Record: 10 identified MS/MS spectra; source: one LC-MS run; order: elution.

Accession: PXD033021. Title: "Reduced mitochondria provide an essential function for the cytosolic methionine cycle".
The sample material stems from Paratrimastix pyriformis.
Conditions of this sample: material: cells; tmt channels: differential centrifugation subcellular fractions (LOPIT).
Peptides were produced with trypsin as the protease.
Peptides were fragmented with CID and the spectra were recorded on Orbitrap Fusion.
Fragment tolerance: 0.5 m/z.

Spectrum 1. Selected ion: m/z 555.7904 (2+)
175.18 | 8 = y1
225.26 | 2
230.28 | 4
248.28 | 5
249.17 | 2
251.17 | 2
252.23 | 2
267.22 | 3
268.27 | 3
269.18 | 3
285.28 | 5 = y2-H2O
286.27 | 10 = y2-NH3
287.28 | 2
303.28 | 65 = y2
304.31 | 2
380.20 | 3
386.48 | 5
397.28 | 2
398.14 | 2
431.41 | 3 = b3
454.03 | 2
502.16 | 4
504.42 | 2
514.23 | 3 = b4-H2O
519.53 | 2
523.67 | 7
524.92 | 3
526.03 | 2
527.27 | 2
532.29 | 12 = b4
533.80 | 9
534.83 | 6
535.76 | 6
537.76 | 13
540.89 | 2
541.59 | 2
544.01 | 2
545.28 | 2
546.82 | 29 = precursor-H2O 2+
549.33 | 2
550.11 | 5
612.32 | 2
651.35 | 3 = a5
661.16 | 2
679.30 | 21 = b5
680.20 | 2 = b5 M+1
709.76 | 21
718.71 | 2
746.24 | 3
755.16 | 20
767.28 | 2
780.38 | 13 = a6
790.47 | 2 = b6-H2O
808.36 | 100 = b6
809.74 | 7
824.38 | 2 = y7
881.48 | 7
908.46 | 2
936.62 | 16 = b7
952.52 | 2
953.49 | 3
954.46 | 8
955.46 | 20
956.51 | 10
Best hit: [TMT6plex]-GGSTFEQR [99%]
Modifications: a TMT 6/10/11-plex tag on the N-terminus; Matched intensity: 57%; Precursor neutral mass: 1109.566 Da

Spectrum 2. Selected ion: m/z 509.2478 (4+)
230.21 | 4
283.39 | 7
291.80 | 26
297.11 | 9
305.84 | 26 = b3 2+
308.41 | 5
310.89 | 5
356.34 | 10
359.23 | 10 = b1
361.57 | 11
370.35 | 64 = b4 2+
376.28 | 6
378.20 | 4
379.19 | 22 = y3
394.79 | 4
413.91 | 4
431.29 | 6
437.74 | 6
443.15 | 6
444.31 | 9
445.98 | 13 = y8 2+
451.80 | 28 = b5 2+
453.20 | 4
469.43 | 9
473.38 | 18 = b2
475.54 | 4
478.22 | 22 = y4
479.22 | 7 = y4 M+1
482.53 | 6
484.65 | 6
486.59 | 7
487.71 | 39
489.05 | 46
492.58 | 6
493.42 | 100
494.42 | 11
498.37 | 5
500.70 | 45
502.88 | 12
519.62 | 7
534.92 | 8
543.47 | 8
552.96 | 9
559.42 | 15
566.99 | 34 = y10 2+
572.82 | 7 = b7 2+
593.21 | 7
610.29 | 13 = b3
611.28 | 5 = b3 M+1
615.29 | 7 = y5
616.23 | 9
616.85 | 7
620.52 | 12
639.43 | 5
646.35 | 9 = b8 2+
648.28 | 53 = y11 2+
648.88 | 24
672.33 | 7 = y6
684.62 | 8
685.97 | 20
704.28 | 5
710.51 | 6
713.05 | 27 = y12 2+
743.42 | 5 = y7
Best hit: [TMT6plex]-ENHEYLEM[Oxidation]AGHVGFR [99%]
Modifications: a TMT 6/10/11-plex tag on the N-terminus and oxidation on M8; Matched intensity: 40%; Precursor neutral mass: 2032.962 Da

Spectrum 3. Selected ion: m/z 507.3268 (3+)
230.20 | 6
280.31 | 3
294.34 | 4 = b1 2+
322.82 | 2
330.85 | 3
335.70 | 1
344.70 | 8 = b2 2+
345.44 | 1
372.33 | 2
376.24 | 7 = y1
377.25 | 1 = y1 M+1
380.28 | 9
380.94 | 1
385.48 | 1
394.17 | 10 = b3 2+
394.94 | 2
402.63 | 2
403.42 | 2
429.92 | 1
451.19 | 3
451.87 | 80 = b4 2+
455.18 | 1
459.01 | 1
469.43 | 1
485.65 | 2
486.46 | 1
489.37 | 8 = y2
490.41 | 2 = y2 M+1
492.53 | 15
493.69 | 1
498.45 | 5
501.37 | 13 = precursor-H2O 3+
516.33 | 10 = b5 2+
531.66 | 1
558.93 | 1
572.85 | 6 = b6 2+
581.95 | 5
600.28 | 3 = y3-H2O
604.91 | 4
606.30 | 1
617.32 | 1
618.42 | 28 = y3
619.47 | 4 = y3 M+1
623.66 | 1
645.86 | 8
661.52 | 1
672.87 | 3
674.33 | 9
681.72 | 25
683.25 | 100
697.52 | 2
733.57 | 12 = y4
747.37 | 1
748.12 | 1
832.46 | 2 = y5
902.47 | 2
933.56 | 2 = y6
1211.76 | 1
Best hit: [TMT6plex]-K[TMT6plex]TVDELK[TMT6plex] [99%]
Modifications: a TMT 6/10/11-plex tag on the N-terminus, a TMT 6/10/11-plex tag on K1 and a TMT 6/10/11-plex tag on K7; Matched intensity: 46%; Precursor neutral mass: 1518.959 Da

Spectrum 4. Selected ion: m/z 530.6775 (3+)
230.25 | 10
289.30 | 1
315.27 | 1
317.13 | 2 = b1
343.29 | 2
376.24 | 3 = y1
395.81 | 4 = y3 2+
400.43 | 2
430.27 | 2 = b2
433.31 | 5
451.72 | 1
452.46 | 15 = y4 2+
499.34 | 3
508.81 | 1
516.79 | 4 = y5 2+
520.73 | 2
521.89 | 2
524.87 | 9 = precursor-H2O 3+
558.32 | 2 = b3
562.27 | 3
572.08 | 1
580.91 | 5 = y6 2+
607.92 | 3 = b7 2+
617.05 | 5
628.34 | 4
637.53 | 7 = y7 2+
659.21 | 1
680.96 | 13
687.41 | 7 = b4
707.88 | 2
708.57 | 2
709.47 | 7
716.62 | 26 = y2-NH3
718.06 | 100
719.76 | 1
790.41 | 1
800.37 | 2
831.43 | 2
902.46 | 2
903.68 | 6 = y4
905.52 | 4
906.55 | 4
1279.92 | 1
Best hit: [TMT6plex]-SLQEIGK[TMT6plex]K[TMT6plex] [99%]
Modifications: a TMT 6/10/11-plex tag on the N-terminus, a TMT 6/10/11-plex tag on K7 and a TMT 6/10/11-plex tag on K8; Matched intensity: 34%; Precursor neutral mass: 1589.011 Da

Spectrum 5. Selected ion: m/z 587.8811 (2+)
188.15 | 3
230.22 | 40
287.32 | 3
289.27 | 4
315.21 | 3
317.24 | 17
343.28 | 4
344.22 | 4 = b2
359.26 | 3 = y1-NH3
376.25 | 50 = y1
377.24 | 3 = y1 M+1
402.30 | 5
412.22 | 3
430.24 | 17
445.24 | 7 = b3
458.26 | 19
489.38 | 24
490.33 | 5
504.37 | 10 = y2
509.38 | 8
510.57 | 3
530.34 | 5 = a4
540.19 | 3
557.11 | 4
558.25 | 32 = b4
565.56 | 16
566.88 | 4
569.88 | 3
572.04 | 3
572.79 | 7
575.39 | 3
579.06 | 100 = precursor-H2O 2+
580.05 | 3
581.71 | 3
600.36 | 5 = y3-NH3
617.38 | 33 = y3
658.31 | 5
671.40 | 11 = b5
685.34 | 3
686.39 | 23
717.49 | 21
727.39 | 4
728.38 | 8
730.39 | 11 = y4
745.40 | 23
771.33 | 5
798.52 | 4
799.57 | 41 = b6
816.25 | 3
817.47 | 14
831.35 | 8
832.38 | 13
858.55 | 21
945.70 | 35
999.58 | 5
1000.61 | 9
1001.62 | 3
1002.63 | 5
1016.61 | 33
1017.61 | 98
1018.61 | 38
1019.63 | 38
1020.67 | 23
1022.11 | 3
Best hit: [TMT6plex]-GGTLLQK[TMT6plex] [99%]
Modifications: a TMT 6/10/11-plex tag on the N-terminus and a TMT 6/10/11-plex tag on K7; Matched intensity: 33%; Precursor neutral mass: 1173.748 Da

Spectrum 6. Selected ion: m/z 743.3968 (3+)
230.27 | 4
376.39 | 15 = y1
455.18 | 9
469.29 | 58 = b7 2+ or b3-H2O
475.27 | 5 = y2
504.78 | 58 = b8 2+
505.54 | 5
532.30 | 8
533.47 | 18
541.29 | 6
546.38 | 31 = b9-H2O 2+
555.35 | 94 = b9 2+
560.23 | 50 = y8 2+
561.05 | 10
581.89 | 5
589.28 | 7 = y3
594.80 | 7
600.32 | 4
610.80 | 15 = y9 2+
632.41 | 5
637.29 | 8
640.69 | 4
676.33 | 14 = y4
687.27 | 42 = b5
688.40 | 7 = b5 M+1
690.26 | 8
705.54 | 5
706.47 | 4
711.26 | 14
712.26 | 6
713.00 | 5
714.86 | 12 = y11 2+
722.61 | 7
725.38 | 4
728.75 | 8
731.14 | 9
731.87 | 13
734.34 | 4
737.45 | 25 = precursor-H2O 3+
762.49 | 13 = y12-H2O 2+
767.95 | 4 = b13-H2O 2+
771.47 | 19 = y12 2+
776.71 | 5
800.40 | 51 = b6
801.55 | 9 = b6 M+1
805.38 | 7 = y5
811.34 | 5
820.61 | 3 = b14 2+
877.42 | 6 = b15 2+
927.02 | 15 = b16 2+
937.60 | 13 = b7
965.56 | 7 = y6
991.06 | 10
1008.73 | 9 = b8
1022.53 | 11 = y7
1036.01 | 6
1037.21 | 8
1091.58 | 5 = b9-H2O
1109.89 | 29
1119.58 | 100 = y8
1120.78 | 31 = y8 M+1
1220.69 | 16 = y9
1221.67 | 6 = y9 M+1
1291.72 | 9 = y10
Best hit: [TMT6plex]-SLGAEIHATPGC[Carbamidomethyl]ESNVK[TMT6plex] [99%]
Modifications: a TMT 6/10/11-plex tag on the N-terminus, carbamidomethylation on C12 and a TMT 6/10/11-plex tag on K17; Matched intensity: 76%; Precursor neutral mass: 2227.169 Da

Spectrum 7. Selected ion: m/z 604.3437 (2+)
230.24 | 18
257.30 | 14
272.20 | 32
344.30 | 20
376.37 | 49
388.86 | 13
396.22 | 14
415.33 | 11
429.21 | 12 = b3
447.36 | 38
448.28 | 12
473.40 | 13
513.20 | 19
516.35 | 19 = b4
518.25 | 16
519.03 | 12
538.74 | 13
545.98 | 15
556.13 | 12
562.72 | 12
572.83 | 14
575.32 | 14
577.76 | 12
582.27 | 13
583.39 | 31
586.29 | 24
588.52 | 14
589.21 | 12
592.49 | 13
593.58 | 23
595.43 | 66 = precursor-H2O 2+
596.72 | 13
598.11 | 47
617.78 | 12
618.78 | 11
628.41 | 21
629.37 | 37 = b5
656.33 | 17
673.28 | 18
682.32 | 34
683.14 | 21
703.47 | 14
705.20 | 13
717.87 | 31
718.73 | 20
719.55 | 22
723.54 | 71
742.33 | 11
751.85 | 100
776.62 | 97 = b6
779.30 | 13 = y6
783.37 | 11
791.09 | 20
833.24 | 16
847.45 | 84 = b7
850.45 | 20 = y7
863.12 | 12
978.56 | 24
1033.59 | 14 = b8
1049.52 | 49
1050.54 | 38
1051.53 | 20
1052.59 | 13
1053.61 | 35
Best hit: [TMT6plex]-GAASLFAWR [99%]
Modifications: a TMT 6/10/11-plex tag on the N-terminus; Matched intensity: 23%; Precursor neutral mass: 1206.673 Da

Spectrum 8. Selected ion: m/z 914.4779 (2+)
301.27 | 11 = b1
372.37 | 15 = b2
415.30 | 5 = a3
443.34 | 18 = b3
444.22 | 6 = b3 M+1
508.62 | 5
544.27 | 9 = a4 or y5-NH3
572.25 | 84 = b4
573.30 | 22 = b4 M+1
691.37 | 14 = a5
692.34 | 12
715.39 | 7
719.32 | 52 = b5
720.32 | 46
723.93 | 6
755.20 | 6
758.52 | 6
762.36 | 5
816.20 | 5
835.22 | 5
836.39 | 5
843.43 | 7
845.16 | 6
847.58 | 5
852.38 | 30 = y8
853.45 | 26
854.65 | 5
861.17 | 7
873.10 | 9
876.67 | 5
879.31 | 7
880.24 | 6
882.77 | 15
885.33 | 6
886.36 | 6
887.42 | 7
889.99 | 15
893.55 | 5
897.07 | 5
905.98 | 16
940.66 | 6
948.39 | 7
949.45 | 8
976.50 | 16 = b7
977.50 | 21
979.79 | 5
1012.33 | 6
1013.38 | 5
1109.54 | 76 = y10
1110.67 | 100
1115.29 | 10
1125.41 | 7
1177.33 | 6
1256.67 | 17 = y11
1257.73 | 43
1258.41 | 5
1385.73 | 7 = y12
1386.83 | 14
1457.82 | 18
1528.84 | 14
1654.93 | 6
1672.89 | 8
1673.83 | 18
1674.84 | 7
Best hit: [TMT6plex]-AAAEFPC[Carbamidomethyl]PPPALMAR [99%]
Modifications: a TMT 6/10/11-plex tag on the N-terminus and carbamidomethylation on C7; Matched intensity: 40%; Precursor neutral mass: 1826.941 Da

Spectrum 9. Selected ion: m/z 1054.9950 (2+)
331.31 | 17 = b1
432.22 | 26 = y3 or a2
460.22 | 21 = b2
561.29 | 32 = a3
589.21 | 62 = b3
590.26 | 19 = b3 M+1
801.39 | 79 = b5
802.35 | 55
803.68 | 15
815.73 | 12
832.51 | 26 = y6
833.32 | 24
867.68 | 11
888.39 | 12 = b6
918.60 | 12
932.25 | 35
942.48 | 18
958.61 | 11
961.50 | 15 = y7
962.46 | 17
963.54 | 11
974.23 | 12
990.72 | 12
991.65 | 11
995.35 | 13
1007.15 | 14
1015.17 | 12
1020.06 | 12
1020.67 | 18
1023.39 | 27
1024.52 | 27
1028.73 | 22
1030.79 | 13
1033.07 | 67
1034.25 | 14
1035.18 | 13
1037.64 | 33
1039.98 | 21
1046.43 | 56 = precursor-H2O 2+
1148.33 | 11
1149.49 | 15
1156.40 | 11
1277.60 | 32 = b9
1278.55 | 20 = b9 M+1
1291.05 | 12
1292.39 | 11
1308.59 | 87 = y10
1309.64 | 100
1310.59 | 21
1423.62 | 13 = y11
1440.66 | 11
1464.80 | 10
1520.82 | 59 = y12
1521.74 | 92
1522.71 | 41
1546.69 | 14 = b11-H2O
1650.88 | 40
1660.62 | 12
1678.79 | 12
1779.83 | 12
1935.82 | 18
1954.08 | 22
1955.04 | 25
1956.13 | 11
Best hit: [TMT6plex]-TEEPDSMEEWTLWAR [99%]
Modifications: a TMT 6/10/11-plex tag on the N-terminus; Matched intensity: 36%; Precursor neutral mass: 2107.975 Da

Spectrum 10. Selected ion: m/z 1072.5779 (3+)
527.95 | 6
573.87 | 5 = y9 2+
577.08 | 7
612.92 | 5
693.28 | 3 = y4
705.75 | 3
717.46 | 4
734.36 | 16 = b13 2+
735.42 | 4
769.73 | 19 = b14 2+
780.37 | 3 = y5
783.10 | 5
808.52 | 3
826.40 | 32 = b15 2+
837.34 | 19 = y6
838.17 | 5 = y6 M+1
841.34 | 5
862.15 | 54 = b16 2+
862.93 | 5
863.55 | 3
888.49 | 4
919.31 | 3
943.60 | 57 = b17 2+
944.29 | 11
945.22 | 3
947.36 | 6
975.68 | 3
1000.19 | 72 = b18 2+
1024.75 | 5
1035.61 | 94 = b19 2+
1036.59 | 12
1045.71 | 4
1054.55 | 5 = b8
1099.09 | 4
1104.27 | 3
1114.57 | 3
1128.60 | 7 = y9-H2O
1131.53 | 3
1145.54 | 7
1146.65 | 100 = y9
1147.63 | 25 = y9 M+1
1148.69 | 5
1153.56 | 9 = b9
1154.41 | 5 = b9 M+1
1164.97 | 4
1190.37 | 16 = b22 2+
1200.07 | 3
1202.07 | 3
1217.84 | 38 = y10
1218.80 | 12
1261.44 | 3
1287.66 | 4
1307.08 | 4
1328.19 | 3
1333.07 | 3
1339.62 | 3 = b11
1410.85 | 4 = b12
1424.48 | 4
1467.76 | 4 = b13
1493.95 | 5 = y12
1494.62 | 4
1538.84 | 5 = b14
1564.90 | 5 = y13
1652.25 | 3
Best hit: [TMT6plex]-QSPELAQAVADAGAIAYLAPLVGSDDSK[TMT6plex] [90%]
Modifications: a TMT 6/10/11-plex tag on the N-terminus and a TMT 6/10/11-plex tag on K28; Matched intensity: 78%; Precursor neutral mass: 3214.712 Da